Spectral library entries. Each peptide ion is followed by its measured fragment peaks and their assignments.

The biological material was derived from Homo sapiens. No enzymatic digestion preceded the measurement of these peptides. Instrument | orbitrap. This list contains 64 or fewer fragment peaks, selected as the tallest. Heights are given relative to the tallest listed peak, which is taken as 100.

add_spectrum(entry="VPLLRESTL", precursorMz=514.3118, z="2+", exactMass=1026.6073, mz_values=[928.547, 1027.647, 86.097, 72.082, 831.495, 718.412, 132.102, 668.374, 233.150, 157.134, 183.150, 781.454, 197.129, 118.087, 169.134, 208.641, 120.081, 102.055, 914.562, 136.076, 74.061, 229.118, 797.452, 314.148, 458.675, 189.124, 1010.617, 698.325, 569.306, 211.145, 185.128, 910.501, 405.201, 208.629, 141.102, 753.460, 215.140, 129.103, 861.441, 915.682, 606.329, 399.231, 629.308, 243.134, 390.224, 800.374, 84.045, 324.227, 640.377, 916.641, 470.236, 479.754, 519.813, 183.113, 343.198, 501.272, 408.232, 363.684, 143.118, 84.082, 101.071, 325.609], intensity_values=[100, 47, 35, 27, 25, 20, 12, 11, 10, 8, 7, 7, 7, 7, 6, 6, 6, 5, 5, 5, 5, 5, 4, 4, 4, 3, 3, 2, 2, 2, 2, 2, 2, 2, 2, 2, 2, 2, 2, 2, 2, 2, 2, 2, 2, 2, 1, 1, 1, 1, 1, 1, 1, 1, 1, 1, 1, 1, 1, 1, 1, 1], annotation=["y8", "", "Imm-L/I", "Imm-V", "y7", "y6", "y1", "", "y2", "", "internal PL-CO", "", "b2", "", "a2", "", "", "Imm-E", "", "", "Imm-T", "", "", "", "", "", "", "", "", "internal PL", "", "", "", "", "", "", "y2-H2O", "", "", "", "", "", "", "", "", "", "Imm-E-H2O", "internal PLL", "", "", "", "", "", "", "", "", "", "", "", "", "", ""])
ID confidence: 98%